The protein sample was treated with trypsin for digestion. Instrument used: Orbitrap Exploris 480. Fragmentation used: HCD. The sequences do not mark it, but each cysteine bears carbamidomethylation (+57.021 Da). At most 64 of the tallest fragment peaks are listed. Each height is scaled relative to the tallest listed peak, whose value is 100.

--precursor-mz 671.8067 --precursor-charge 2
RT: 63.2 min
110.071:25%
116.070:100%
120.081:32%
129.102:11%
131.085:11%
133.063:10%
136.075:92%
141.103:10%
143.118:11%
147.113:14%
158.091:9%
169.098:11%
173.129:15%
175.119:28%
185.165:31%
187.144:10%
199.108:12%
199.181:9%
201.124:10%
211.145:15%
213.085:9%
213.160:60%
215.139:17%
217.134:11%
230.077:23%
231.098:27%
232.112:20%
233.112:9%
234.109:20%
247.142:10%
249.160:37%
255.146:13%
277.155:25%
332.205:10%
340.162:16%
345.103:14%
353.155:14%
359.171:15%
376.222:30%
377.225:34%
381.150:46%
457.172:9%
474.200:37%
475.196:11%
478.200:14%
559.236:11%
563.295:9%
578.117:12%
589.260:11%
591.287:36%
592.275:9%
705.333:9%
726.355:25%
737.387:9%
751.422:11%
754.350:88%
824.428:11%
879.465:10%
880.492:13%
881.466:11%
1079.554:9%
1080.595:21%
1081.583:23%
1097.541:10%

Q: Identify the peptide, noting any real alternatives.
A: DAGHPLYPFNDP (prob. 99%)

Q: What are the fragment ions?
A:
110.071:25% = immonium H
116.070:100% = y1
120.081:32% = immonium F
129.102:11% = none
131.085:11% = none
133.063:10% = none
136.075:92% = immonium Y
141.103:10% = none
143.118:11% = none
147.113:14% = none
158.091:9% = none
169.098:11% = none
173.129:15% = none
175.119:28% = none
185.165:31% = none
187.144:10% = none
199.108:12% = none
199.181:9% = none
201.124:10% = none
211.145:15% = none
213.085:9% = y2-H2O
213.160:60% = none
215.139:17% = none
217.134:11% = none
230.077:23% = none
231.098:27% = y2
232.112:20% = none
233.112:9% = none
234.109:20% = none
247.142:10% = none
249.160:37% = none
255.146:13% = none
277.155:25% = none
332.205:10% = none
340.162:16% = none
345.103:14% = none
353.155:14% = a4
359.171:15% = PFN internal
376.222:30% = none
377.225:34% = none
381.150:46% = b4
457.172:9% = none
474.200:37% = y4-H2O
475.196:11% = none
478.200:14% = b5
559.236:11% = none
563.295:9% = a6
578.117:12% = none
589.260:11% = y5
591.287:36% = b6
592.275:9% = none
705.333:9% = none
726.355:25% = a7
737.387:9% = none
751.422:11% = none
754.350:88% = b7
824.428:11% = none
879.465:10% = none
880.492:13% = none
881.466:11% = none
1079.554:9% = none
1080.595:21% = none
1081.583:23% = none
1097.541:10% = none